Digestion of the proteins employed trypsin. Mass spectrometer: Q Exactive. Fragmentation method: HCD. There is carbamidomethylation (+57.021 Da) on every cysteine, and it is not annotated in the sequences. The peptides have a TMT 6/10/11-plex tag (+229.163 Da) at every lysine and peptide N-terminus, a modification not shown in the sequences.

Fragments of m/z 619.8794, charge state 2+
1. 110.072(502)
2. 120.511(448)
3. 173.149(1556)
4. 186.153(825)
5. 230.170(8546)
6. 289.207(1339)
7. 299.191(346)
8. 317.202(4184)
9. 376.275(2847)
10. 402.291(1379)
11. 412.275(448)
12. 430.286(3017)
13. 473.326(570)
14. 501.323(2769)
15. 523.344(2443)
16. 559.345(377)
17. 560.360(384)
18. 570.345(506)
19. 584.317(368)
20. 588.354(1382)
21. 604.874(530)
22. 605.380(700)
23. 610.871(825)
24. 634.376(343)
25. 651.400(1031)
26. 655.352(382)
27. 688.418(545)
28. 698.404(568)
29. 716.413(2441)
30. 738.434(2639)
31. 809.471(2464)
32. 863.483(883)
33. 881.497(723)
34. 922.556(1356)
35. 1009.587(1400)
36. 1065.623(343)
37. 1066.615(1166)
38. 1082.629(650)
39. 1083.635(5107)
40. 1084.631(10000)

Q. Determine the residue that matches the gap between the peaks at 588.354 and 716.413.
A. The two peaks differ by 128.059; this matches glutamine (Q), residue mass 128.059.

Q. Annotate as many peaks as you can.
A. 376.275 -> y1 +K, 523.344 -> y2 +F, 651.400 -> y3 +Q, 738.434 -> y4 +S, 809.471 -> y5 +A, 922.556 -> y6 +L, 317.202 -> b1 +S, 430.286 -> b2 +L, 501.323 -> b3 +A, 588.354 -> b4 +S, 716.413 -> b5 +Q, 863.483 -> b6 +F, 634.376 -> y3-NH3, 412.275 -> b2-H2O, 570.345 -> b4-H2O, 698.404 -> b5-H2O, 289.207 -> a1, 402.291 -> a2, 473.326 -> a3, 560.360 -> a4, 688.418 -> a5, 610.871 -> precursor-H2O^2, 230.170 -> cleaved tag

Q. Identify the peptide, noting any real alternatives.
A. SLASQFK
Reliability: almost certain

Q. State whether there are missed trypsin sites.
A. Missed cleavages: none.

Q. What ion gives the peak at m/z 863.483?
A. The peak at m/z 863.483 comes from b6, that is, the first 6 residues (SLASQF), charge 1+.

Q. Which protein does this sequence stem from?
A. Developmentally-regulated GTP-binding protein 2 (Drg2, A6HF46), residues 325 to 331.